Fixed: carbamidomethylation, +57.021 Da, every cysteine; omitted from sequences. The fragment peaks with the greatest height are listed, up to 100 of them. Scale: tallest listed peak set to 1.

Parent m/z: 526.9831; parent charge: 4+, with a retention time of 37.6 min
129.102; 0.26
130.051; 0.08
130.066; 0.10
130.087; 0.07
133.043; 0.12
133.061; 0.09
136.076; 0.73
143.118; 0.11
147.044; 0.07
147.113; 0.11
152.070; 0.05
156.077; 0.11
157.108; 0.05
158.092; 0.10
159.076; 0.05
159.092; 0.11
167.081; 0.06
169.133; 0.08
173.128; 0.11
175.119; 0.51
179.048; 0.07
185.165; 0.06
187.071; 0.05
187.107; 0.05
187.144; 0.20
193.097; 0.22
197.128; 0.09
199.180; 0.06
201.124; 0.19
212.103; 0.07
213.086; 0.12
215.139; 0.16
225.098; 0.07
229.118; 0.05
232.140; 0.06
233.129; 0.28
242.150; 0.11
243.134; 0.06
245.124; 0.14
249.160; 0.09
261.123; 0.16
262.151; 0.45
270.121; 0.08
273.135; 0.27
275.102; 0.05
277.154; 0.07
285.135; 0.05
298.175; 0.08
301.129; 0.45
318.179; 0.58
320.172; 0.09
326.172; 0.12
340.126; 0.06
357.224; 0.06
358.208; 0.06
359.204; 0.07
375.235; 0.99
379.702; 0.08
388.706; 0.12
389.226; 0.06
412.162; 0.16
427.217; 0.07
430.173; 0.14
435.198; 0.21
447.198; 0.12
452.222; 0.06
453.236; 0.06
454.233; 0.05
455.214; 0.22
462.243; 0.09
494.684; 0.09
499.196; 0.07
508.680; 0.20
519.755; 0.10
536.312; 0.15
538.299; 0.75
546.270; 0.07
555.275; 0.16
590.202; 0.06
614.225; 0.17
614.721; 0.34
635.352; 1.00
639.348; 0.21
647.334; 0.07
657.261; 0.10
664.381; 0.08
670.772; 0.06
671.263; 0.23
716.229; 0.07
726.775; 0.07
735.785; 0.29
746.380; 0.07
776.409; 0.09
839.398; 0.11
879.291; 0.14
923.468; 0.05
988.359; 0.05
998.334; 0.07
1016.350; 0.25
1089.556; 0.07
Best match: HYECSSDHPN[Deamidated]LQ[Deamidated]PYLSR
Reliability: good
Runners-up: none
Mods: deamidation on N10 and deamidation on Q12
Theoretical neutral mass: 2103.8956 Da
Error: +3.6 ppm
Explained intensity: 65%
Bonds covered: 12 of 16
Observed mass: 2103.903 Da
Residues the ladder does not order: H1-Y2, S5-D7, P9-N10
Explained peaks: y5 (635.352), y3 (375.235), y4 (538.299), Imm-Y (136.076), y5^2 (318.179), y1 (175.119), b2 (301.129), y2 (262.151), b10^2 (614.721), b12^2 (735.785), internal-PY-CO (233.129), a2 (273.135), b8 (1016.350), b11^2 (671.263), internal-PN[Deamidated]LQ[Deamidated] (455.214), b8^2 (508.680), internal-LS (201.124), internal-LQ[Deamidated]-CO (215.139), internal-PY (261.123), b3-H2O (412.162), b3 (430.173), y2-NH3 (245.124), b7 (879.291), Imm-C(cam) (133.043), internal-PN[Deamidated]L (326.172), internal-PN[Deamidated] (213.086), internal-LS-CO (173.128), y1-NH3 (158.092), internal-YL-CO (249.160), b8-H2O (998.334), b12-H2O^2 (726.775), y9 (1089.556), y6-H2O (746.380), internal-YL (277.154), b4 (590.202), y3-NH3 (358.208), internal-SDH (340.126), internal-LQ[Deamidated] (243.134), y3-H2O (357.224), internal-N[Deamidated]L (229.118), a8 (988.359), y1-H2O (157.108)

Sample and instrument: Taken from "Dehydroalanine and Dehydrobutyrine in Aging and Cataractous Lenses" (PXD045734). Origin (species): Homo sapiens. Conditions of this sample: material: lens fiber cells; extract: urea-insoluble fraction; lens region: outer nucleus. Digested with trypsin. Spectra from Q Exactive, fragmentation method HCD.